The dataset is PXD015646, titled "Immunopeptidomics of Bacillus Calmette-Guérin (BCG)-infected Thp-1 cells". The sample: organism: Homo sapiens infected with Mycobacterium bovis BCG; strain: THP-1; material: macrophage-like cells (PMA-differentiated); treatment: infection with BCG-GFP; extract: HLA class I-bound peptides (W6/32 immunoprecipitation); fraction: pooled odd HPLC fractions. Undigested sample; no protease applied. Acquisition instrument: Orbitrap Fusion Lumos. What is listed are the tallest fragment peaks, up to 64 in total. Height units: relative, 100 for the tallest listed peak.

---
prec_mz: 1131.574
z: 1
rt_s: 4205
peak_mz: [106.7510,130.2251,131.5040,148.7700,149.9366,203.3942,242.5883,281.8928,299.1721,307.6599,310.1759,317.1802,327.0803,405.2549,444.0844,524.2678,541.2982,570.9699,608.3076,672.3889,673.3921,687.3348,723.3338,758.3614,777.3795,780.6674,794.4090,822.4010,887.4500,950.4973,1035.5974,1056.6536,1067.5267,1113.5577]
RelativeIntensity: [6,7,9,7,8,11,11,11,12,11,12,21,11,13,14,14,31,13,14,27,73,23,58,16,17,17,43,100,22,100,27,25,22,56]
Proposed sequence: FPSIYDVKY
Confidence in the match: 0.99
Monoisotopic mass: 1130.5648 Da
Bond coverage: 6 of 8
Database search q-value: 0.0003
Neutral mass: 1130.567 Da
Residues the ladder does not order: F1-P2, S3-I4
Identified fragments:
m/z 310.18: y2
m/z 524.27: y4
m/z 687.33: y5
m/z 887.45: y7
m/z 608.31: b5
m/z 723.33: b6
m/z 822.40: b7
m/z 950.50: b8
m/z 794.41: a7
m/z 1113.56: prec-H2O